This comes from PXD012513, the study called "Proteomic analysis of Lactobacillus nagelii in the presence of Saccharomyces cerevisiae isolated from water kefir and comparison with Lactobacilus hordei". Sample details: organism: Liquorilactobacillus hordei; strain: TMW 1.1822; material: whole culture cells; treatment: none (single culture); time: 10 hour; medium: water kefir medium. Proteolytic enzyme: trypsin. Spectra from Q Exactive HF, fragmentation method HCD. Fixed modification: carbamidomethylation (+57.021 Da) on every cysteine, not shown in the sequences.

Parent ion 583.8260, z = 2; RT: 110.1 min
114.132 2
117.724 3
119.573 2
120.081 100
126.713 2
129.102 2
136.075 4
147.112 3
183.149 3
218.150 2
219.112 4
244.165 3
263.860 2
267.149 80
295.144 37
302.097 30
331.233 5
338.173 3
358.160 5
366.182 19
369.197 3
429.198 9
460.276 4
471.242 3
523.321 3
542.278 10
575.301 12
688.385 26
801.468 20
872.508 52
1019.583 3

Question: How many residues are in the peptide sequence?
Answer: Peptide length = 10 residues.

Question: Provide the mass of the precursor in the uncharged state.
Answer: Computed: 1165.637 Da. Method: (m/z − 1.00728) × 2.

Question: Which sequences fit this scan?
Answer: FFALIDELAK
Estimated confidence: firm

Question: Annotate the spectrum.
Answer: y1 +K at 147.112; y2 +A at 218.150; y3 +L at 331.233; y4 +E at 460.276; y5 +D at 575.301; y6 +I at 688.385; y7 +L at 801.468; y8 +A at 872.508; y9 +F at 1019.583; b2 +FF at 295.144; b3 +A at 366.182; y1-H2O at 129.102; a2 at 267.149; internal FA at 219.112; internal IDE at 358.160; internal DELA at 429.198; internal LIDE at 471.242; imm. F at 120.081

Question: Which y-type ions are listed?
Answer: y1, y2, y3, y4, y5, y6, y7, y8 and y9.

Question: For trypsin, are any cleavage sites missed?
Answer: No missed cleavages.